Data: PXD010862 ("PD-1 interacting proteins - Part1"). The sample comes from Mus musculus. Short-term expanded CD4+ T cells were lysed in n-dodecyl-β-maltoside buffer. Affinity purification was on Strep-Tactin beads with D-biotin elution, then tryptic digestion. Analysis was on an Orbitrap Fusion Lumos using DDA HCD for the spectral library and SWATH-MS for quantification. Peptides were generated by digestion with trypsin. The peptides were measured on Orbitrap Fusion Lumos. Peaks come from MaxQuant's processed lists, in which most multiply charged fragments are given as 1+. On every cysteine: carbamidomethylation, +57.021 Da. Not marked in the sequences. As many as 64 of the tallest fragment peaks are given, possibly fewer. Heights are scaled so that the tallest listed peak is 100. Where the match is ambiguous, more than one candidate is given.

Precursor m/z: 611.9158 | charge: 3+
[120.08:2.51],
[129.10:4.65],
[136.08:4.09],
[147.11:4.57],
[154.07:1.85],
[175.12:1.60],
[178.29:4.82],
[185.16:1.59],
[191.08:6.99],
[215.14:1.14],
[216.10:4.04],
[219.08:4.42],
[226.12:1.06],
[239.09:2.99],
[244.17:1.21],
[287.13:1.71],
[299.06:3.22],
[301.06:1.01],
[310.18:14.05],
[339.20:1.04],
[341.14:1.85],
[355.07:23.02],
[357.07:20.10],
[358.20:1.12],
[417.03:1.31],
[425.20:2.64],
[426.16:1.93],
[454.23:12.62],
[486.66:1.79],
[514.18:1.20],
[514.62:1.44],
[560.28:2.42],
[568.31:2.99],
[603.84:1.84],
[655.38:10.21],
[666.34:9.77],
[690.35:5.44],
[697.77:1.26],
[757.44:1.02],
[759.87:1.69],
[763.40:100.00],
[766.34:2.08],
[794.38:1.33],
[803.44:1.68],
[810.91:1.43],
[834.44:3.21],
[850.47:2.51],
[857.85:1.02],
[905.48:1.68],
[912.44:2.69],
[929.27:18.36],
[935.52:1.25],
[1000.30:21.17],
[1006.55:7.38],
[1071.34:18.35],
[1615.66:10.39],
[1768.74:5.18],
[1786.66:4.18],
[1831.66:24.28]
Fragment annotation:
- y1 +K, 147.11
- y2 +Y, 310.18
- y3 +D, 425.20
- y6 +GAL, 666.34
- y7 +P, 763.40
- y8 +A, 834.44
- y9 +A, 905.48
- y15, 1615.66
- b2 +M(ox)A, 219.08
- b8, 929.27
- b9 +A, 1000.30
- b10 +A, 1071.34
- y1-H2O, 129.10
- a2, 191.08
- int APG, 226.12
- int PGAL, 339.20
- int PGALD, 454.23
- immonium Y, 136.08
Match: M(ox)APYQGPDAAPGALDYK, carrying an iron(III) ion in place of three protons (+52.911 Da) at an undetermined site, probability 90%